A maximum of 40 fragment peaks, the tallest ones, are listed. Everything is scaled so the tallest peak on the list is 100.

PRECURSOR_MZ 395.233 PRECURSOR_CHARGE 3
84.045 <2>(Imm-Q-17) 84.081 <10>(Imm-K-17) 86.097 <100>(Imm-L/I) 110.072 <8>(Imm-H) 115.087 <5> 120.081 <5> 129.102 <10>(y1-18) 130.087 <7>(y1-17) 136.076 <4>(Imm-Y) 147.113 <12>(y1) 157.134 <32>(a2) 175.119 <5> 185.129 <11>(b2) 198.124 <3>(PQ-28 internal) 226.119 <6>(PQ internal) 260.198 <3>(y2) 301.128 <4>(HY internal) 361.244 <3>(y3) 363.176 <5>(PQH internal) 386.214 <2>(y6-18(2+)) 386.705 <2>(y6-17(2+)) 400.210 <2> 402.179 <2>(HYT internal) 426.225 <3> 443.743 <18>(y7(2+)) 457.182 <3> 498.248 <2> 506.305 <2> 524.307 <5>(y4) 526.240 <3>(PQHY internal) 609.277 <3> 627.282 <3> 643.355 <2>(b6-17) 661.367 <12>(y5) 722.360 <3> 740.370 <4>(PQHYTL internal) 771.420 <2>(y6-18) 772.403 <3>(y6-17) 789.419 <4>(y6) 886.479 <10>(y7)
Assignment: IAIPQHYTLK
How sure: very high
Modifications: none | Elemental formula: C56H90N14O14 | Theoretical neutral mass: 1182.6761 Da | Share of listed intensity explained: 89% | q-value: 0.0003 | Observed mass: 1182.677 Da | Order not shown by the fragments: I1-A2

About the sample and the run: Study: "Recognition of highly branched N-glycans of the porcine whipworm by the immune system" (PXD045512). The sample derives from Trichuris suis. Digestion protease: trypsin. The experiment used Q Exactive as its mass spectrometer.